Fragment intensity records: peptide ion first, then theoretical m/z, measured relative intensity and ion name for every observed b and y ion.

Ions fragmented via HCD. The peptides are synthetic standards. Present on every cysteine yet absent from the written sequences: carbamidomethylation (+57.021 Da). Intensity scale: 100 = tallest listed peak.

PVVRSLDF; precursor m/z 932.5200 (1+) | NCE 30
197.128 ... 12 "b2"
296.197 ... 4 "b3"
452.298 ... 11 "b4"
539.330 ... 5 "b5"
637.330 ... 3 "y5"
652.414 ... 6 "b6"
767.441 ... 100 "b7"

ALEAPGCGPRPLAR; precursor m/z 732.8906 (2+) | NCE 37
175.119 ... 60 "y1"
185.128 ... 97 "b2"
246.156 ... 6 "y2"
314.171 ... 61 "b3"
383.738 ... 8 "y7(2+)"
385.208 ... 7 "b4"
456.293 ... 34 "y4"
463.753 ... 3 "y8(2+)"
492.264 ... 3 "y9(2+)"
540.790 ... 53 "y10(2+)"
576.309 ... 100 "y11(2+)"
640.830 ... 15 "y12(2+)"
697.372 ... 7 "y13(2+)"
709.447 ... 3 "y6"
766.468 ... 2 "y7"
983.520 ... 5 "y9"
1009.488 ... 8 "b10"
1080.573 ... 16 "y10"
1151.610 ... 3 "y11"
1219.625 ... 4 "b12"
1280.653 ... 2 "y12"
1290.662 ... 12 "b13"

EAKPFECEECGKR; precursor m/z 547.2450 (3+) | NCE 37
175.119 ... 58 "y1"
180.621 ... 2 "y3(2+)"
201.087 ... 4 "b2"
260.637 ... 15 "y4(2+)"
303.214 ... 9 "y2"
325.158 ... 3 "y5(2+)"
329.182 ... 3 "b3"
360.235 ... 47 "y3"
389.679 ... 2 "y6(2+)"
426.235 ... 2 "b4"
469.695 ... 22 "y7(2+)"
520.266 ... 100 "y4"
534.216 ... 23 "y8(2+)"
573.303 ... 3 "b5"
607.750 ... 31 "y9(2+)"
649.309 ... 88 "y5"
656.276 ... 96 "y10(2+)"
702.346 ... 8 "b6"
720.324 ... 9 "y11(2+)"
755.842 ... 2 "y12(2+)"
778.351 ... 51 "y6"
862.376 ... 3 "b7"
938.382 ... 61 "y7"
1067.424 ... 55 "y8"
1214.493 ... 33 "y9"
1311.546 ... 6 "y10"

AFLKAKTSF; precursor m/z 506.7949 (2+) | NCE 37
166.086 ... 73 "y1"
219.113 ... 100 "b2"
253.118 ... 39 "y2"
332.197 ... 10 "b3"
341.200 ... 15 "y6(2+)"
354.166 ... 11 "y3"
380.739 ... 2 "b7(2+)"
397.742 ... 22 "y7(2+)"
424.255 ... 3 "b8(2+)"
460.292 ... 8 "b4"
471.276 ... 14 "y8(2+)"
482.261 ... 36 "y4"
531.329 ... 14 "b5"
553.298 ... 59 "y5"
659.424 ... 4 "b6"
681.393 ... 74 "y6"
760.472 ... 3 "b7"
794.477 ... 28 "y7"
847.504 ... 1 "b8"
941.545 ... 1 "y8"

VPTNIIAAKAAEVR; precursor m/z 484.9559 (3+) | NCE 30
175.119 ... 8 "y1"
197.128 ... 33 "b2"
274.187 ... 44 "y2"
337.203 ... 8 "y6(2+)"
372.722 ... 6 "y7(2+)"
403.230 ... 6 "y3"
408.240 ... 19 "y8(2+)"
464.782 ... 25 "y9(2+)"
474.267 ... 31 "y4"
521.324 ... 17 "y10(2+)"
525.303 ... 6 "b5"
545.304 ... 61 "y5"
578.346 ... 50 "y11(2+)"
628.870 ... 100 "y12(2+)"
673.399 ... 17 "y6"
677.396 ... 94 "y13(2+)"
709.424 ... 6 "b7"
744.436 ... 25 "y7"
815.473 ... 42 "y8"
928.557 ... 28 "y9"
1155.684 ... 3 "y11"

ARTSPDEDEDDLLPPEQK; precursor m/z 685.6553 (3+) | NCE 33
147.113 ... 4 "y1"
275.171 ... 4 "y2"
299.663 ... 16 "y5(2+)"
416.225 ... 6 "b4"
436.691 ... 3 "b8(2+)"
501.267 ... 14 "y4"
558.726 ... 2 "b10(2+)"
598.320 ... 100 "y5"
616.239 ... 6 "b11(2+)"
628.305 ... 11 "b6"
672.781 ... 3 "b12(2+)"
711.404 ... 12 "y6"
757.348 ... 10 "b7"
824.488 ... 2 "y7"
872.374 ... 12 "b8"
939.515 ... 2 "y8"
1001.417 ... 3 "b9"
1054.542 ... 1 "y9"
1116.444 ... 4 "b10"
1231.471 ... 35 "b11"
1344.555 ... 14 "b12"
1457.639 ... 3 "b13"

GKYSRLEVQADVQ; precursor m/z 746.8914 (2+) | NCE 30
147.076 ... 59 "y1"
186.124 ... 9 "b2"
246.145 ... 24 "y2"
349.187 ... 3 "b3"
361.172 ... 4 "y3"
417.727 ... 2 "b7(2+)"
432.209 ... 4 "y4"
436.219 ... 1 "b4"
467.261 ... 4 "b8(2+)"
531.291 ... 14 "b9(2+)"
560.267 ... 5 "y5"
566.809 ... 14 "b10(2+)"
592.320 ... 3 "b5"
624.323 ... 100 "b11(2+)"
659.336 ... 2 "y6"
673.857 ... 28 "b12(2+)"
705.404 ... 3 "b6"
834.447 ... 16 "b7"
933.515 ... 17 "b8"
1061.574 ... 17 "b9"
1132.611 ... 10 "b10"
1144.596 ... 3 "y10"
1247.638 ... 45 "b11"
1307.659 ... 5 "y11"
1346.706 ... 16 "b12"

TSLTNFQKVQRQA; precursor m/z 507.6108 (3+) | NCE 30
189.087 ... 28 "b2"
218.114 ... 2 "y2"
365.222 ... 3 "y6(2+)"
374.215 ... 7 "y3"
429.251 ... 3 "y7(2+)"
502.273 ... 25 "y4"
502.785 ... 19 "y8(2+)"
559.807 ... 37 "y9(2+)"
601.342 ... 28 "y5"
610.331 ... 100 "y10(2+)"
666.873 ... 98 "y11(2+)"
710.389 ... 59 "y12(2+)"
716.389 ... 2 "b12(2+)"
729.437 ... 18 "y6"
857.495 ... 11 "y7"
1004.564 ... 5 "y8"
1118.607 ... 2 "y9"

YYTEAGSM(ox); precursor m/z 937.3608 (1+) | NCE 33
166.053 ... 80 "y1"
253.085 ... 94 "y2"
310.107 ... 59 "y3"
327.134 ... 78 "b2"
381.144 ... 100 "y4"
428.182 ... 50 "b3"
510.186 ... 11 "y5"
557.224 ... 17 "b4"
611.234 ... 21 "y6"

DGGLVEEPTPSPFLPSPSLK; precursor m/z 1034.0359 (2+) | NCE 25
147.113 ... 2 "y1"
230.077 ... 6 "b3"
343.161 ... 22 "b4"
442.230 ... 25 "b5"
444.282 ... 10 "y4"
531.314 ... 3 "y5"
571.272 ... 18 "b6"
585.332 ... 3 "y11(2+)"
628.366 ... 49 "y6"
684.382 ... 6 "y13(2+)"
700.315 ... 46 "b7"
741.451 ... 7 "y7"
748.903 ... 3 "y14(2+)"
797.368 ... 2 "b8"
813.425 ... 1 "y15(2+)"
862.959 ... 5 "y16(2+)"
898.415 ... 9 "b9"
985.572 ... 12 "y9"
1072.604 ... 2 "y10"
1082.500 ... 3 "b11"
1169.656 ... 31 "y11"
1270.704 ... 5 "y12"
1326.621 ... 2 "b13"
1367.757 ... 100 "y13"
1439.705 ... 11 "b14"
1496.800 ... 17 "y14"
1623.790 ... 2 "b16"
1625.842 ... 22 "y15"
1724.911 ... 3 "y16"

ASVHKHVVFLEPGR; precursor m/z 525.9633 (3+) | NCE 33
159.076 ... 9 "b2"
165.100 ... 4 "y3(2+)"
175.119 ... 10 "y1"
232.140 ... 2 "y2"
286.164 ... 3 "y5(2+)"
329.193 ... 97 "y3"
330.682 ... 7 "b6(2+)"
359.698 ... 4 "y6(2+)"
380.217 ... 41 "b7(2+)"
395.204 ... 10 "b4"
429.751 ... 27 "b8(2+)"
458.236 ... 40 "y4"
503.285 ... 14 "b9(2+)"
523.299 ... 9 "b5"
527.296 ... 7 "y9(2+)"
559.827 ... 6 "b10(2+)"
571.320 ... 63 "y5"
591.343 ... 6 "y10(2+)"
624.348 ... 4 "b11(2+)"
659.873 ... 11 "y11(2+)"
660.358 ... 12 "b6"
709.407 ... 4 "y12(2+)"
718.388 ... 100 "y6"
752.923 ... 3 "y13(2+)"
759.426 ... 13 "b7"
817.457 ... 37 "y7"
858.494 ... 4 "b8"
916.525 ... 7 "y8"
1005.563 ... 2 "b9"
1053.584 ... 8 "y9"
1181.679 ... 1 "y10"